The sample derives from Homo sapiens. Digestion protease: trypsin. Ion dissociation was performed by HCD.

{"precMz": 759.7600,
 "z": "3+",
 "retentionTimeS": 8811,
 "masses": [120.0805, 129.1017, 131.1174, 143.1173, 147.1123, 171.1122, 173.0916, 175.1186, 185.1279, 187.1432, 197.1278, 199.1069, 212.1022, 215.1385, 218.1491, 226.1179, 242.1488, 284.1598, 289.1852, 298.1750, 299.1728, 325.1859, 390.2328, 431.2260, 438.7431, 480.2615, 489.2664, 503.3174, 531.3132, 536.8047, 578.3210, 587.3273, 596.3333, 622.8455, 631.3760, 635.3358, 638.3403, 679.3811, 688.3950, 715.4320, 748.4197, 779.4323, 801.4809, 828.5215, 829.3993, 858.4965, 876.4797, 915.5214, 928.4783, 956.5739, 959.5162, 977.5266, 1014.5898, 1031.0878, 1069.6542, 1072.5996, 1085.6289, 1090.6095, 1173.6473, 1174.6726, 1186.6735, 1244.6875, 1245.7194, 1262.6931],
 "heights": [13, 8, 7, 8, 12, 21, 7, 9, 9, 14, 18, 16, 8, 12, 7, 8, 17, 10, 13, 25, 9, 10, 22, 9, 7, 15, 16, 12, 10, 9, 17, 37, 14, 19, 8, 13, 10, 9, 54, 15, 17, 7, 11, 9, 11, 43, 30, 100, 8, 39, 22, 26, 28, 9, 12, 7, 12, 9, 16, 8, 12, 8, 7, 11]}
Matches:
- TPPPELLQTLTAVGGIGQLTAAK selected as M+1 (fairly high)
Elemental formula: C102H174N26O32; Calculated monoisotopic mass: 2275.2787 Da; Intensity explained: 61%; Backbone bonds with an ion: 18 of 22; Source protein: Huntingtin (HTT, P42858); Protein's organism: Homo sapiens; Neutral mass: 2276.258 Da (M+1 peak); Residues whose order the peaks leave open: T1-P2, P3-L6
Explained peaks: 915.52 -> y10+; 688.40 -> y7+; 858.50 -> y9+; 876.48 -> b8+; 1014.59 -> y11+; 977.53 -> b9+; 390.23 -> y4+; 959.52 -> b9-H2O+; 171.11 -> a2+; 197.13 -> internal-TL-H2O; 748.42 -> b7+; 242.15 -> internal-LQ; 199.11 -> b2+; 1173.65 -> b11-H2O+; 187.14 -> internal-TL-CO; 635.34 -> b6+; 289.19 -> y3+; 215.14 -> internal-TL; 503.32 -> y5+; 1186.67 -> y13+; 1085.63 -> y12+; 147.11 -> y1+; 1262.69 -> b12+; 801.48 -> y8+; 1031.09 -> y21-NH3++; 299.17 -> internal-IGQ; 1090.61 -> b10+; 1244.69 -> b12-H2O+; 631.38 -> y6+; 129.10 -> y1-H2O+; 173.09 -> internal-TA; 218.15 -> y2+; 1072.60 -> b10-H2O+